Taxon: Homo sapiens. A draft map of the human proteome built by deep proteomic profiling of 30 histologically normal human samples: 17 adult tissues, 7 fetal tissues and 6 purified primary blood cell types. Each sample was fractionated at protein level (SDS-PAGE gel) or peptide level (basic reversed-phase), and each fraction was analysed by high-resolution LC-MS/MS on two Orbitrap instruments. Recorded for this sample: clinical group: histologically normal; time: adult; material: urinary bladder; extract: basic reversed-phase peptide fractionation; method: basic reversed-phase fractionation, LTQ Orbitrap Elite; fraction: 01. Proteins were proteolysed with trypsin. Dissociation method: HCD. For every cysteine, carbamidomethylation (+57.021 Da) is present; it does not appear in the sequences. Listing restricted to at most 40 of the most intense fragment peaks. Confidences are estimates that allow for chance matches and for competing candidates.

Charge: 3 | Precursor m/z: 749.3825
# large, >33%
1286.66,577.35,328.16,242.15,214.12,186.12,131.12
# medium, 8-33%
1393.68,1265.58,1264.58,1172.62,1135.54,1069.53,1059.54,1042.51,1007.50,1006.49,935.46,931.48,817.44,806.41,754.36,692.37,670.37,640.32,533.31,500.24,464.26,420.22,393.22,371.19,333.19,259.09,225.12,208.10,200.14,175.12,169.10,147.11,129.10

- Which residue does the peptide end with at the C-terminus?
  Arginine, i.e. R.

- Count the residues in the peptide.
  Length: 19 residues.

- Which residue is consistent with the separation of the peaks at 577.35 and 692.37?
  For a gap of 115.02, the match is asparagine (N) with deamidation, with residue mass 115.03.

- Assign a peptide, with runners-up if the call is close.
  LQEEIQLKEEAENN(+0.98)LAAFR
P(correct): 98%

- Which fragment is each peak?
  242.15 b2; 577.35 y5; 464.26 y4; 806.41 y7; 225.12 b2-NH3; 692.37 y6; 371.19 b3; 1264.58 y11; 500.24 b4; 935.46 y8; 1007.50 y9 isotope; 1135.54 y10; 393.22 y3; 1006.49 y9; 175.12 y1